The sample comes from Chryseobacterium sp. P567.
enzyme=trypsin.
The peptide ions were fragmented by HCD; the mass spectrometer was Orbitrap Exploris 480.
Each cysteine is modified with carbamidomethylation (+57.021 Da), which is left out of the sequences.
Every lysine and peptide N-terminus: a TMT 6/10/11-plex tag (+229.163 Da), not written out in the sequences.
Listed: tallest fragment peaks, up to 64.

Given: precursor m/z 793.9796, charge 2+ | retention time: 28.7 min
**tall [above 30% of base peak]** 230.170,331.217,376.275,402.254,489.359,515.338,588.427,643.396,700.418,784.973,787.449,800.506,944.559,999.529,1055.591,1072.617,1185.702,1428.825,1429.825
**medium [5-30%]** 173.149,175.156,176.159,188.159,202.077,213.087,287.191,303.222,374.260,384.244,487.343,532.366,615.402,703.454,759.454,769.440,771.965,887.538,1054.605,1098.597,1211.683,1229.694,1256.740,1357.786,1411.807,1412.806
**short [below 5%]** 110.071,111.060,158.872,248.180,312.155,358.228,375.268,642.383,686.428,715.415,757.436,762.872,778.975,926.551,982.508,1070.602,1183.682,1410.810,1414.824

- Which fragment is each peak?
  376.275 y1, 489.359 y2, 588.427 y3, 703.454 y4, 800.506 y5, 887.538 y6, 944.559 y7, 1072.617 y8, 1185.702 y9, 1256.740 y10, 331.217 b1, 402.254 b2, 515.338 b3, 643.396 b4, 700.418 b5, 787.449 b6, 999.529 b8, 1098.597 b9, 1211.683 b10, 686.428 y4-17, 926.551 y7-18, 1054.605 y8-18, 1055.591 y8-17, 384.244 b2-18, 769.440 b6-18, 982.508 b8-17, 303.222 a1, 374.260 a2, 487.343 a3, 615.402 a4, 759.454 a6, 1070.602 a9, 1183.682 a10, 784.973 prec-18(2+), 213.087 int(PD), 312.155 int(PDV), 230.170 intact tag

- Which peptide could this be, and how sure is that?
  - TAIQGSPDVLK	firm

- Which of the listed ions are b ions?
  b1, b2, b3, b4, b5, b6, b8, b9 and b10.

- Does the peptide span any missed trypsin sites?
  Missed cleavages: none.

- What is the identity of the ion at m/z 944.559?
  It is y7 at m/z 944.559: the last 7 residues (GSPDVLK), charge 1+.